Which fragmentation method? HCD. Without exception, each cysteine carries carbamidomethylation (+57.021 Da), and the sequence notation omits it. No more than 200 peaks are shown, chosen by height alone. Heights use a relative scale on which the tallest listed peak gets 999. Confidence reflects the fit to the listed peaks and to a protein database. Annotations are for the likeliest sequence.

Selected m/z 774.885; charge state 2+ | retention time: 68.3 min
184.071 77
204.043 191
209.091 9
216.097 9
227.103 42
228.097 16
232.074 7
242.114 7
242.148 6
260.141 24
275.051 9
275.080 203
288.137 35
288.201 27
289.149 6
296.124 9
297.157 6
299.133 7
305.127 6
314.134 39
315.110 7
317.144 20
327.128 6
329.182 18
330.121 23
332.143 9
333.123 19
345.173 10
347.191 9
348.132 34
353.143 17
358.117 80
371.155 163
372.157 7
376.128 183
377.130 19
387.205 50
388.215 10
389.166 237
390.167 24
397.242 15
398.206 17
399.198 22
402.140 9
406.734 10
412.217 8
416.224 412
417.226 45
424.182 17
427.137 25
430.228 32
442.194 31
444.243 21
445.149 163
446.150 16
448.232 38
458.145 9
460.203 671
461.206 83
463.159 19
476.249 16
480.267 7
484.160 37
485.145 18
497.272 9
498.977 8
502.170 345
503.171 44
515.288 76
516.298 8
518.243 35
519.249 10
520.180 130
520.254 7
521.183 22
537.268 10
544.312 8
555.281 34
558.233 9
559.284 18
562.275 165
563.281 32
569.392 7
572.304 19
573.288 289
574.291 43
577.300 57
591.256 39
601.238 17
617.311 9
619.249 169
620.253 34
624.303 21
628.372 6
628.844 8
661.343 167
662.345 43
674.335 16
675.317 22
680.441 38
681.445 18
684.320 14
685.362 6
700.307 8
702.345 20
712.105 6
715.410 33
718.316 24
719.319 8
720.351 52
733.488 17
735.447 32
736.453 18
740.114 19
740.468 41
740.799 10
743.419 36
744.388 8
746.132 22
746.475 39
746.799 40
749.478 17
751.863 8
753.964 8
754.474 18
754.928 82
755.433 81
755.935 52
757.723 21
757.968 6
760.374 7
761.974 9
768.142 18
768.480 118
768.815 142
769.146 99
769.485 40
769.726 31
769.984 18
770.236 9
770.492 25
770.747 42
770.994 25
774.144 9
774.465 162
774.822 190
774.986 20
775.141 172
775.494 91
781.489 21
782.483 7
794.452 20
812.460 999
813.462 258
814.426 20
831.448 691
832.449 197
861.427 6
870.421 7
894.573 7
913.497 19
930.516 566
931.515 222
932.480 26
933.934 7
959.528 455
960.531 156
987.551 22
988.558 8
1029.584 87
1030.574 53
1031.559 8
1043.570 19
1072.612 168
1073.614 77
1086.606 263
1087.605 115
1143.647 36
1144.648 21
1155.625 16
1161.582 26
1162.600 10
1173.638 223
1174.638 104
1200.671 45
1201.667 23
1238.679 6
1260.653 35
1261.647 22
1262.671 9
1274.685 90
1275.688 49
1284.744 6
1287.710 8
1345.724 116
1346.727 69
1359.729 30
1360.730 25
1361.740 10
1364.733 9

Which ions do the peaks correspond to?
288.201 -> y2; 448.232 -> y3; 562.275 -> y4; 661.343 -> y5; 831.448 -> y7; 416.224 -> y7^2+; 930.516 -> y8; 1029.584 -> y9; 1086.606 -> y10; 1173.638 -> y11; 1274.685 -> y12; 1345.724 -> y13; 204.043 -> b1; 275.080 -> b2; 376.128 -> b3; 463.159 -> b4; 520.180 -> b5; 619.249 -> b6; 718.316 -> b7; 814.426 -> y7-NH3; 913.497 -> y8-NH3; 1155.625 -> y11-H2O; 628.844 -> y12-H2O^2+; 358.117 -> b3-H2O; 445.149 -> b4-H2O; 502.170 -> b5-H2O; 601.238 -> b6-H2O; 700.307 -> b7-H2O; 348.132 -> a3; 591.256 -> a6; 317.144 -> ATSG internal; 345.173 -> TSGV internal; 377.130 -> b3 13C; 446.150 -> b4-H2O 13C; 503.171 -> b5-H2O 13C; 521.183 -> b5 13C; 563.281 -> y4 13C; 620.253 -> b6 13C; 662.345 -> y5 13C; 719.319 -> b7 13C; 832.449 -> y7 13C; 931.515 -> y8 13C; 1087.605 -> y10 13C; 1174.638 -> y11 13C; 1275.688 -> y12 13C; 1346.727 -> y13 13C

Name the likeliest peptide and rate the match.
[Carbamyl]-CATSGVVGLVNCLR, probability 0.99

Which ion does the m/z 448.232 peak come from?
The peak at m/z 448.232 is the ion y3, which here means the last 3 residues (CLR), charge 1+.